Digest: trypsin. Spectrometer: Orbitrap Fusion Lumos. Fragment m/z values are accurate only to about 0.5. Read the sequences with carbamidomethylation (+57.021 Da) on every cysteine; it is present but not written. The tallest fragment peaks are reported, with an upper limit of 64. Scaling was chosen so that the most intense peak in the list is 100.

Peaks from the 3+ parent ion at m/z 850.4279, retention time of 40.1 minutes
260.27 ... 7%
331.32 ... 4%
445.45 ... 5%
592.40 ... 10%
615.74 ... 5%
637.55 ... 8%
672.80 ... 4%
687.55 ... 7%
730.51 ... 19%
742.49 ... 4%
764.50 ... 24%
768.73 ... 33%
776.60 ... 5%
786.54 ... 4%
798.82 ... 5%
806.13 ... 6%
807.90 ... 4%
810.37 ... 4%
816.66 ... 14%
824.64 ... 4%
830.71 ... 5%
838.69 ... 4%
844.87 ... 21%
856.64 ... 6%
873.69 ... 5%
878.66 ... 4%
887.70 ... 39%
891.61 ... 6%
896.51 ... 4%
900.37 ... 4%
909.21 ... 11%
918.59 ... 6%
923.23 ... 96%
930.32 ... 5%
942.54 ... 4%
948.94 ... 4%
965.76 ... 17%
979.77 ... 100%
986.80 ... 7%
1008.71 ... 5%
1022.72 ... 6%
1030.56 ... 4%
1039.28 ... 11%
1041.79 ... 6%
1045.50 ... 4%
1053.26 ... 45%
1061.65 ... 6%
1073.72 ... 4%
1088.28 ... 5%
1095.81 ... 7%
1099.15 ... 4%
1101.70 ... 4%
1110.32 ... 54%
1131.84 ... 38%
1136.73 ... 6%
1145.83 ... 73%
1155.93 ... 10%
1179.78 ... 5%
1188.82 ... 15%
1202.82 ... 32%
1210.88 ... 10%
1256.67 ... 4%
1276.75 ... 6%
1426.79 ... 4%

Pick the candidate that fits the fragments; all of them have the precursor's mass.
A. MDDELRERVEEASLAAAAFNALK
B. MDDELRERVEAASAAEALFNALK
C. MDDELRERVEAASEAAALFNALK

Option C: MDDELRERVEAASEAAALFNALK.

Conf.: 99%
Annotated peaks:
b(18)^2 979.77
b(17)^2 923.23
b(21)^2 1145.83
b(20)^2 1110.32
b(19)^2 1053.26
b(16)^2 887.70
y(21)^3 768.73
b(21)^3 764.50
y(20)^3 730.51
b(14)^2 816.66
y(5) 592.40
y(2) 260.27
y(13) 1276.75
y(9) 918.59
y(7) 776.60
y(3) 331.32
b(8) 1045.50
b(11)^2 672.80